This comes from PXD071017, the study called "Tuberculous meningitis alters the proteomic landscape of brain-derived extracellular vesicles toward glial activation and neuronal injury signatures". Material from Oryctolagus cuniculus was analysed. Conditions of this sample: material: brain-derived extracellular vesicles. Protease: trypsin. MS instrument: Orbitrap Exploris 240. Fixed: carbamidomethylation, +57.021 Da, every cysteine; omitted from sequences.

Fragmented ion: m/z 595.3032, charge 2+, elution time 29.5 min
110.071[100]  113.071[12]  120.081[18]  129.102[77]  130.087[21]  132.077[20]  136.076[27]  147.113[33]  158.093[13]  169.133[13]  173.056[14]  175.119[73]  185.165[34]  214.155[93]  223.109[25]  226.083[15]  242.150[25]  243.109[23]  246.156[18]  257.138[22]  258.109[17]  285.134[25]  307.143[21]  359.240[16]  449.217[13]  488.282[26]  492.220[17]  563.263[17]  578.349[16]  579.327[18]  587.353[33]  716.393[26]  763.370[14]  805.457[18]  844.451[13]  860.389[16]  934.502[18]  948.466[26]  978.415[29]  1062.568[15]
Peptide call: NQLQSVAAACK
Assignment confidence: 0.90
Molecular formula: C48H84N16O17S | Calculated monoisotopic mass: 1188.5921 Da | Error: -0.2 ppm | Matched intensity: 19% | Backbone bonds with an ion: 4 of 10 | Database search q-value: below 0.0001 | Protein: Ubiquitin protein ligase E3 component n-recognin 4 (UBR4, G1SCY3) | Residues: 95-105 | Taxon: Oryctolagus cuniculus | Precursor neutral mass: 1188.592 Da | Stretches of unproven order: N1-Q2, L3-A7
Annotation:
110.071[100] [none]  113.071[12] [none]  120.081[18] [none]  129.102[77] [y1-H2O]  130.087[21] [y1-NH3]  132.077[20] [none]  136.076[27] [none]  147.113[33] [y1]  158.093[13] [none]  169.133[13] [none]  173.056[14] [none]  175.119[73] [none]  185.165[34] [none]  214.155[93] [none]  223.109[25] [none]  226.083[15] [b2-NH3]  242.150[25] [none]  243.109[23] [b2]  246.156[18] [none]  257.138[22] [none]  258.109[17] [none]  285.134[25] [none]  307.143[21] [y2]  359.240[16] [none]  449.217[13] [y4]  488.282[26] [none]  492.220[17] [none]  563.263[17] [none]  578.349[16] [none]  579.327[18] [none]  587.353[33] [none]  716.393[26] [none]  763.370[14] [none]  805.457[18] [none]  844.451[13] [none]  860.389[16] [none]  934.502[18] [none]  948.466[26] [none]  978.415[29] [none]  1062.568[15] [none]
Likely co-fragmented peptide: DGGNQEVEIAR, 2+, precursor 594.29. Ions: 173.056 = b2, 175.119 = y1, 246.156 = y2, 359.240 = y3, 488.282 = y4, 587.353 = y5, 716.393 = y6, 844.451 = y7